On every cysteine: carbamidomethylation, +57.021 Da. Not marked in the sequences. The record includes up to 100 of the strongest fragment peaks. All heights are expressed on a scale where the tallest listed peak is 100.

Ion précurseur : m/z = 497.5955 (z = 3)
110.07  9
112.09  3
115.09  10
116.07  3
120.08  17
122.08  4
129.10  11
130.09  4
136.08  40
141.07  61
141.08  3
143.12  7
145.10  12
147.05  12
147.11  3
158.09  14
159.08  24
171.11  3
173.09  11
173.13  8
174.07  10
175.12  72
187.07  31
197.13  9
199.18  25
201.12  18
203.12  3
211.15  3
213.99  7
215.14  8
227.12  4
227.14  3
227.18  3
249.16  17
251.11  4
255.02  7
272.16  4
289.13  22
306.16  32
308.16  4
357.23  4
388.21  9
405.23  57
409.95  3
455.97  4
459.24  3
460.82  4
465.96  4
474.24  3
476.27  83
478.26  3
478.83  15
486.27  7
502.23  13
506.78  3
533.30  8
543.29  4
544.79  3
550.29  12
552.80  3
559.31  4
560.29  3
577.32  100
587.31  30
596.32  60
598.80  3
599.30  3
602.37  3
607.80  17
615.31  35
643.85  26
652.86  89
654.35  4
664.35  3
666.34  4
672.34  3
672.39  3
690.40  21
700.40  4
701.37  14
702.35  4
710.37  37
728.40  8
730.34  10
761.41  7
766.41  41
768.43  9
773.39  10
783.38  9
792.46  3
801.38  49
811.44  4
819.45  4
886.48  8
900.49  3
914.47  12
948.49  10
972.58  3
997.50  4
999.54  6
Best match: ADLSREELTAVMR
Confidence: very high, 99%
PTMs: none
Theoretical neutral mass: 1489.7559 Da
Precursor error: +5.9 ppm
Explained intensity: 64%
Bonds covered: 12 of 12
Neutral mass: 1489.765 Da
Peak identities:
175.12: y1
306.16: y2
405.23: y3
203.12: y3++
476.27: y4
577.32: y5
690.40: y6
819.45: y7
948.49: y8
552.80: y9++
596.32: y10++
652.86: y11++
710.37: y12++
187.07: b2
543.29: b5
801.38: b7
914.47: b8
158.09: y1-NH3
289.13: y2-NH3
388.21: y3-NH3
459.24: y4-NH3
559.31: y5-H2O
560.29: y5-NH3
672.39: y6-H2O
587.31: y10-H2O++
643.85: y11-H2O++
701.37: y12-H2O++
997.50: b9-H2O
159.08: a2
272.16: a3
773.39: a7
143.12: internal-AV-CO
145.10: internal-TA-CO
171.11: internal-AV
173.09: internal-TA
173.13: internal-LS-CO
197.13: internal-LT-H2O
201.12: internal-LS
215.14: internal-LT
357.23: internal-LSR
486.27: internal-LSRE
502.23: internal-SREE
112.09: R-NH3 immonium

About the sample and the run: The sample was obtained from Homo sapiens. Tandem mass spectra were obtained by HCD.